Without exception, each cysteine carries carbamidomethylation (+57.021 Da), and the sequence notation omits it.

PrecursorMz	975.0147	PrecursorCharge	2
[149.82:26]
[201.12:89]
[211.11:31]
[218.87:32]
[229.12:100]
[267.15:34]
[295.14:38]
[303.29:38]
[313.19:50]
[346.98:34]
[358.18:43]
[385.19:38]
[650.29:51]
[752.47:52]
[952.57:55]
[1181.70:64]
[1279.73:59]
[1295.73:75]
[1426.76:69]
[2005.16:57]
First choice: EVFFMNTQSIVQLVQR(+10.01), 0.90
PTMs: a heavy SILAC label on R16
Formula: C81[13C]6H139N19[15N]4O25S
Calculated monoisotopic mass: 1948.0116 Da
Precursor error: +1.7 ppm
Matched intensity: 68%
Backbone bonds with an ion: 7 of 15
Source protein: Acetyl-CoA carboxylase 1 (ACACA, Q13085)
Protein positions: 959-974
Protein's organism: Homo sapiens
Interpreted peaks: [(229.12, "b2"), (201.12, "a2"), (1295.73, "y11"), (1426.76, "y12"), (1181.70, "y10"), (952.57, "y8"), (752.47, "y6"), (313.19, "y2"), (358.18, "b3-H2O"), (295.14, "int. FF"), (267.15, "int. FF-CO"), (211.11, "b2-H2O")]

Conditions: Species: Homo sapiens. SILAC labelling (light naive, heavy SBP-eIF4A1); streptavidin pulldown from lysates; pulldowns pooled; LC-MS/MS on Q Exactive. Enzyme used for proteolysis: trypsin. Instrument used: Q Exactive.